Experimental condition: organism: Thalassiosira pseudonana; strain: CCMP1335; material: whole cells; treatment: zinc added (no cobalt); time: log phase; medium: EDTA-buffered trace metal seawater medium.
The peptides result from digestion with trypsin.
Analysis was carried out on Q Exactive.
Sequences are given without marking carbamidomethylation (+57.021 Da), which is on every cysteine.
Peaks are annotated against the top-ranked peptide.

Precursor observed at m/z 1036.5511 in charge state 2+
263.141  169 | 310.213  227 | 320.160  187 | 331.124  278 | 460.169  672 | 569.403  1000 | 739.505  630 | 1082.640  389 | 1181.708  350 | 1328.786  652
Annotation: y5 (569.403) | b4 (460.169) | y12 (1328.786) | y7 (739.505) | y10 (1082.640) | y11 (1181.708) | b3 (331.124) | int. LPV (310.213)
Top hit: TNDEVNAFVDEVGLPVIIK
Assignment confidence: 0.90
PTMs: none; Chemical formula: C93H150N22O31; Calculated monoisotopic mass: 2071.0837 Da; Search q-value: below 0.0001; Measured neutral mass: 2071.088 Da; Stretches of unproven order: T1-D3, V5-A7, D10-V12, G13-L14, P15-K19